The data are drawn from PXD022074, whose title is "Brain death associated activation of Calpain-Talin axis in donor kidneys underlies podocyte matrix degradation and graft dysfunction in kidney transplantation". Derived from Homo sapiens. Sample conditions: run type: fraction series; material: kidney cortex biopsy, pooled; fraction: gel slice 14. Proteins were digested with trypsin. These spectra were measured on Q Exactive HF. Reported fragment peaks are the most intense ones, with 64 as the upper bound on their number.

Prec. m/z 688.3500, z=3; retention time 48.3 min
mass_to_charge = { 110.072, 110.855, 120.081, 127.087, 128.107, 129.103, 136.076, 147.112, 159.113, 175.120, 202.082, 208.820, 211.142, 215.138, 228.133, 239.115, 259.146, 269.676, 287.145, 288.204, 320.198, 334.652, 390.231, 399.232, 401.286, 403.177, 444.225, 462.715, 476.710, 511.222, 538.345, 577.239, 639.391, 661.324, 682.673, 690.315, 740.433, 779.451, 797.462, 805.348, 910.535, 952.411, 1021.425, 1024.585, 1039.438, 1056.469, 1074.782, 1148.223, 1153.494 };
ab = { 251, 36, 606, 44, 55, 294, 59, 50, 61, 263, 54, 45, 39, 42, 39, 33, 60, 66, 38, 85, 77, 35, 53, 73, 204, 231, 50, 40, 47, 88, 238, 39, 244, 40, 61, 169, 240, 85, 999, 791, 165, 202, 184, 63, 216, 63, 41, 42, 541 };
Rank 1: (+26)-AGSRYEDFSNLGTTHLLR
Estimated confidence: 0.85
Other candidates: other, 0.15
Modified residues: an acetaldehyde adduct on the N-terminus
Calculated monoisotopic mass: 2062.0232 Da
Error: +2.4 ppm
Intensity explained: 86%
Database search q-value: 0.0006
From protein: Cytochrome b-c1 complex subunit 2, mitochondrial (UQCRC2, P22695)
Residues: 67-84
Species: Homo sapiens
Neutral mass: 2062.028 Da
Fragment annotation: imm(H) 110.072, imm(F) 120.081, a2 127.087, imm(Y) 136.076, y1 175.120, internal SN 202.082, internal NL 228.133, internal TH 239.115, y4 2+ 269.676, y2 288.204, y5 2+ 320.198, y7-H2O 2+ 390.231, y7 2+ 399.232, y3 401.286, b7 2+ 403.177, b8 2+ 476.710, b9-H2O 2+ 511.222, y4 538.345, b10 2+ 577.239, y5 639.391, precursor-NH3 3+ 682.673, b6 690.315, y6 740.433, y7-H2O 779.451, y7 797.462, b7 805.348, y8 910.535, b8 952.411, b9-H2O 1021.425, y9 1024.585, b9 1039.438, b10 1153.494